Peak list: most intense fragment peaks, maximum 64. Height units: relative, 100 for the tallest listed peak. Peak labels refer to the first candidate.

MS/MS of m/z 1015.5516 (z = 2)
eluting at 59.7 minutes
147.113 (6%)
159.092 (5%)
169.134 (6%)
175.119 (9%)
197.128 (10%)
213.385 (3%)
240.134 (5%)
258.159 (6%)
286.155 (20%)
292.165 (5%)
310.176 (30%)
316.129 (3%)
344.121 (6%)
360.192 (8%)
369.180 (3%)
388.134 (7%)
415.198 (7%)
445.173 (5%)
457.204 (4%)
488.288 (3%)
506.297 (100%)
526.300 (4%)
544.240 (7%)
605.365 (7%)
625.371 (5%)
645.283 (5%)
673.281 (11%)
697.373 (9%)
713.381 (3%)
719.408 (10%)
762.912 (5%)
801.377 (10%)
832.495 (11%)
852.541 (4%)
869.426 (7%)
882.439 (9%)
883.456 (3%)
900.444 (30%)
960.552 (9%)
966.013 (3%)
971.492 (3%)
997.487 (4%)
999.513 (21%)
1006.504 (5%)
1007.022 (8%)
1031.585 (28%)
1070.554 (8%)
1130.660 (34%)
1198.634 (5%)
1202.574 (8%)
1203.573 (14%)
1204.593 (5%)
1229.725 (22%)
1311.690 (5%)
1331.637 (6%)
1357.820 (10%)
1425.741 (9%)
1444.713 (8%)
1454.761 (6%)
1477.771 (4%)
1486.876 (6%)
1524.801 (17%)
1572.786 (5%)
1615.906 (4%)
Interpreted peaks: y4 = 506.297, y10 = 1130.660, b7 = 900.444, y2 = 310.176, y9 = 1031.585, y11 = 1229.725, b8 = 999.513, b2 = 286.155, b13 = 1524.801, y7 = 832.495, b5 = 673.281, y12 = 1357.820, b6 = 801.377, y6 = 719.408, VP internal = 197.128, b12 = 1425.741, y8 = 960.552, b7-18 = 882.439, PVY internal = 360.192, b9 = 1070.554, EEE internal = 388.134, b4 = 544.240, y5 = 605.365, b3 = 415.198, y1 = 147.113, y13 = 1486.876, a2 = 258.159, VP-28 internal = 169.134, WEE internal = 445.173, imm W = 159.092, y2-18 = 292.165, b11 = 1311.690, b13^2+ = 762.912, y14 = 1615.906, y16^2+ = 966.013, WE internal = 316.129, y4-18 = 488.288
ID: VWEEEKVVAQLNVPVYK
Assignment confidence: 0.99
Mods: none
Calculated mass: 2029.0884 Da
Precursor mass error: +0.1 ppm
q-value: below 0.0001
Measured neutral mass: 2029.089 Da
Stretches of unproven order: P14-V15

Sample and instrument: Species: Maribacter sp. MAR_2009_72. Experimental condition: strain: MAR_2009_72 (DSM 29384); material: cells; medium: HaHa_100V with 0.3 g/L casamino acids; treatment: galactose; dose: 2 g/L; time: harvest at OD600 0.25. Proteolytic enzyme: trypsin. Spectra from Q Exactive HF, fragmentation method HCD.